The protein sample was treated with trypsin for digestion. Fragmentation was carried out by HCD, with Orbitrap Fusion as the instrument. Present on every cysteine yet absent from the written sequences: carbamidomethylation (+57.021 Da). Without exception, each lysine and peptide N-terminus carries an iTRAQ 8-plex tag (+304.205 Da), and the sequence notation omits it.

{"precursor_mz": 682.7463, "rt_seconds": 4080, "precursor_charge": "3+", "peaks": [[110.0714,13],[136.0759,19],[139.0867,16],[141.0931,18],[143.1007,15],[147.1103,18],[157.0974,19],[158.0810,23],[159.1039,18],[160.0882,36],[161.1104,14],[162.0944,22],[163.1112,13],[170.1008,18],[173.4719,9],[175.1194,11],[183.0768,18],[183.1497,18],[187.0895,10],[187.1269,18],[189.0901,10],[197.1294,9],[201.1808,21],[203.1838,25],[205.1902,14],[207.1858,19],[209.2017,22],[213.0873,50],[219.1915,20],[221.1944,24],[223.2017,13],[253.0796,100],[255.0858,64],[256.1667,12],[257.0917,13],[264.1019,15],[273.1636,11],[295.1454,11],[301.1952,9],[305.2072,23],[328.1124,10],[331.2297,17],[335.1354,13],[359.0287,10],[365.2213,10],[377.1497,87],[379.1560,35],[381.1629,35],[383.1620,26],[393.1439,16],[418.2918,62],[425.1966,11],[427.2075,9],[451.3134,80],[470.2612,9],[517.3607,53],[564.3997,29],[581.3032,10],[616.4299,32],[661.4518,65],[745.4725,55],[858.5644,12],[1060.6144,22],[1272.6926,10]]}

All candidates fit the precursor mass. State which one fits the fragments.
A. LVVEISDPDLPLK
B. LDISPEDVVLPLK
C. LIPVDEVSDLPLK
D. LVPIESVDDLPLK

A: LVVEISDPDLPLK.

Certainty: 0.99
Annotated peaks: 328.1124 internal DPD, 331.2297 y3++, 418.2918 b1, 451.3134 y1, 517.3607 b2, 564.3997 y2, 616.4299 b3, 661.4518 y3, 745.4725 b4, 858.5644 b5, 1060.6144 b7, 1272.6926 b9